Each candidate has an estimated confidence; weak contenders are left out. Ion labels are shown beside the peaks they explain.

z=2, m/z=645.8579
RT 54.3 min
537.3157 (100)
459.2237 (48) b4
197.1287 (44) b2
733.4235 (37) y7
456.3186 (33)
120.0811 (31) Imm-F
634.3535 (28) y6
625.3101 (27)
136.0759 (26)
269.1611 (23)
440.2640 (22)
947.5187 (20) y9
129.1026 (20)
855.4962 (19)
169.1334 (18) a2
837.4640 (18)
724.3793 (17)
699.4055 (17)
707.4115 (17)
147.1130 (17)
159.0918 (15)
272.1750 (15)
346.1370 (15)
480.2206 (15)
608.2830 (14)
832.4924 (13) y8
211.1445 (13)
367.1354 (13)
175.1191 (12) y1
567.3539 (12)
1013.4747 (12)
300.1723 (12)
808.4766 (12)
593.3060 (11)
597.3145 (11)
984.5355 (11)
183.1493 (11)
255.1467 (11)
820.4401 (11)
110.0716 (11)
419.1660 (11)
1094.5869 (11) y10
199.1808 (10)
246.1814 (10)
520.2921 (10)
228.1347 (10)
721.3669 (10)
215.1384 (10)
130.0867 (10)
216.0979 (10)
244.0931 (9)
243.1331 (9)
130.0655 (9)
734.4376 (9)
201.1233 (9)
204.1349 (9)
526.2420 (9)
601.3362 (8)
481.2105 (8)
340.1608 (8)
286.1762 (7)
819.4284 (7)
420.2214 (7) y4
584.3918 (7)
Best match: [Delta:H(2)C(2)]-IGFDVVTLSGTR (prob. 90%)
Monoisotopic mass: 1289.6980 Da; Precursor mass error: +2.6 ppm; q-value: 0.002; Precursor neutral mass: 1289.701 Da

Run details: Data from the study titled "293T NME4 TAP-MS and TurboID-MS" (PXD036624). Species sampled: Homo sapiens. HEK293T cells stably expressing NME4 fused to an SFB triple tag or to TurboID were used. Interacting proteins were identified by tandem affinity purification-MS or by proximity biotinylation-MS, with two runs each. Sample conditions: strain: HEK293T; material: cells; treatment: bait: NME4. Digestion enzyme: trypsin. Fragmentation by HCD; spectra measured on Q Exactive HF.